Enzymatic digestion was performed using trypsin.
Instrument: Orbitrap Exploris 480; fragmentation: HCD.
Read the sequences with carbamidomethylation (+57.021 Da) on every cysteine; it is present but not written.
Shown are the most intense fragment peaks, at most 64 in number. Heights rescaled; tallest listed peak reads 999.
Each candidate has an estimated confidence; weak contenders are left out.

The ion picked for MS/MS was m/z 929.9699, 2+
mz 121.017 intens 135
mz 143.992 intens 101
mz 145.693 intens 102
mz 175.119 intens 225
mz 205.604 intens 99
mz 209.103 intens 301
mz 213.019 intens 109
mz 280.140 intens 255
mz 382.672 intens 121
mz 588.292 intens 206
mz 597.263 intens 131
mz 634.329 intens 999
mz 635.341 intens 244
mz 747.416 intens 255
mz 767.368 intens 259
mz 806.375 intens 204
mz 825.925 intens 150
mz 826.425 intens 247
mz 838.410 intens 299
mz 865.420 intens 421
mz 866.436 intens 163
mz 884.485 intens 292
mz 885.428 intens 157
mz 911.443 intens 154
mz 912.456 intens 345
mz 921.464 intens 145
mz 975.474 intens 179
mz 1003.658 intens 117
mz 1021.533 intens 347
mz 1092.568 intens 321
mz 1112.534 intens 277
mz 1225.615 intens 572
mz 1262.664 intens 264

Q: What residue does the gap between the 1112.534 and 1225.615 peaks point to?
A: The gap amounts to 113.081; the matching residue is leucine or isoleucine (L/I) at residue mass 113.084.

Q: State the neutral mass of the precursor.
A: 1857.925 Da, which is the difference m/z − 1.00728 multiplied by 2.

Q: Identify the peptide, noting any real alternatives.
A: AHASTEGLAHHLPAYAGR [0.99]

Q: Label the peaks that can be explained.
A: y1 (175.119), y6 (634.329), y7 (747.416), y8 (884.485), y9 (1021.533), y10 (1092.568), y12 (1262.664), y16++ (825.925), b2 (209.103), b3 (280.140), b6 (597.263), b8 (767.368), b9 (838.410), b10 (975.474), b11 (1112.534), b12 (1225.615), precursor-NH3++ (921.464), y16++ isotope (826.425)

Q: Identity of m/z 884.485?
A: The signal at m/z 884.485 is annotated y8: the last 8 residues (HLPAYAGR), charge 1+.